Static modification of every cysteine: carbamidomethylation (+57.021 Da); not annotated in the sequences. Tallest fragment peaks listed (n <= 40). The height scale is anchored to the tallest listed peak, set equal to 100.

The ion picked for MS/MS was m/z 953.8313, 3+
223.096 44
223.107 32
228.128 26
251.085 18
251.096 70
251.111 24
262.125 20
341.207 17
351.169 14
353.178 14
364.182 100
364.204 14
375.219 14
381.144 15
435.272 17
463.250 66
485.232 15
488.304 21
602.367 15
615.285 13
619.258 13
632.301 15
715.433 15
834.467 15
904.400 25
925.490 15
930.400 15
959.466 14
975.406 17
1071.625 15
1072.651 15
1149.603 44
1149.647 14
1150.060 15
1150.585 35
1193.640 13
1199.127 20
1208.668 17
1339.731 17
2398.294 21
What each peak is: 375.219 -> y3+; 488.304 -> y4+; 715.433 -> y6+; 1071.625 -> y10+; 1208.668 -> y11+; 1149.603 -> y21++; 1199.127 -> y22++; 364.182 -> b3+; 463.250 -> b4+; 1193.640 -> b11+; 223.107 -> a2+; 485.232 -> int. PTTAN; 632.301 -> int. PTTANF
Interpretation: SYLVVPTTANFNNVMHGGELLNLLDK, 90%
Elemental formula: C128H203N33O39S
Calculated monoisotopic mass: 2858.4637 Da
Bonds covered: 9 of 25
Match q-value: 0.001
Peptide ends: one end was not made by the enzyme
Residues the ladder does not order: S1-L3, P6-F11, N12-M15, G17-L20, L21-N22, L24-K26

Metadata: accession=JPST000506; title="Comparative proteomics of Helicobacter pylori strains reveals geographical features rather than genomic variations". Conditions of this sample: organism: Helicobacter pylori. The proteins had been digested by trypsin.